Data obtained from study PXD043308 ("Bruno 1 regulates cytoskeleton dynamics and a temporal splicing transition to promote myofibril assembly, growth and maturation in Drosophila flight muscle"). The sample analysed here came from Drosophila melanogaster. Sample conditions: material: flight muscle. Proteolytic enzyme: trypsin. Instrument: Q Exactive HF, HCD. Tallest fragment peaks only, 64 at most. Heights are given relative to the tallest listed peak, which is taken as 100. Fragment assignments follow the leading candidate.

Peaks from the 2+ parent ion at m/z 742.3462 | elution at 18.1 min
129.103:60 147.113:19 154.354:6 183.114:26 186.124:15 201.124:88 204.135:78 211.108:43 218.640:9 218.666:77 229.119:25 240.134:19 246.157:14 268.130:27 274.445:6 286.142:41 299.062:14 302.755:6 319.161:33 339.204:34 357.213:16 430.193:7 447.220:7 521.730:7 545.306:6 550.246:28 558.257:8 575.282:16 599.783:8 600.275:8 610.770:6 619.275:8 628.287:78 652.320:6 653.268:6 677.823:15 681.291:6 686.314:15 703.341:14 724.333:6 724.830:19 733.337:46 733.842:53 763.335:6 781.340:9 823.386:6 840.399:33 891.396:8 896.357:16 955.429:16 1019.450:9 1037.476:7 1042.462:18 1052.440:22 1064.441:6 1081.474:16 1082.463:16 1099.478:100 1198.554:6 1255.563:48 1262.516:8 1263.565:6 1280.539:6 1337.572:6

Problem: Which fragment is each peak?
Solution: y1 +K at 147.11 | y2 +G at 204.14 | y3 +D at 319.16 | y4 +Q at 447.22 | y5 +Q at 575.28 | y6 +Q at 703.34 | y7 +H at 840.40 | y8 +D at 955.43 | y9 +S at 1042.46 | y9(2+) at 521.73 | y10 +G at 1099.48 | y10(2+) at 550.25 | y11 +V at 1198.55 | y11(2+) at 599.78 | y12 +G at 1255.56 | y12(2+) at 628.29 | y13(2+) +V at 677.82 | b2 +EV at 229.12 | b3 +G at 286.14 | b8 at 781.34 | b10 +QQ at 1037.48 | b12 +QD at 1280.54 | b13 +G at 1337.57 | y1-H2O at 129.10 | y2-H2O at 186.12 | y4-NH3 at 430.19 | y5-NH3 at 558.26 | y6-NH3 at 686.31 | y10-H2O at 1081.47 | y10-NH3 at 1082.46 | y12-H2O(2+) at 619.28 | b2-H2O at 211.11 | b3-H2O at 268.13 | b8-H2O at 763.34 | b9-H2O at 891.40 | b10-H2O at 1019.45 | a2 at 201.12 | precursor-H2O(2+) at 733.34 | precursor-NH3(2+) at 733.84

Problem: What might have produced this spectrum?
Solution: EVGVGSDHQQQDGK
Estimated probability: 0.99

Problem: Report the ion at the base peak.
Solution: The peak at m/z 1099.478 belongs to y10, i.e. the last 10 residues (GSDHQQQDGK), charge 1+.

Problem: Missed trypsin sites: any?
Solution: No.

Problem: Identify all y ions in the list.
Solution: y1, y2, y3, y4, y5, y6, y7, y8, y9, y10, y11, y12 and y13.

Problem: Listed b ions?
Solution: b2, b3, b8, b10, b12 and b13.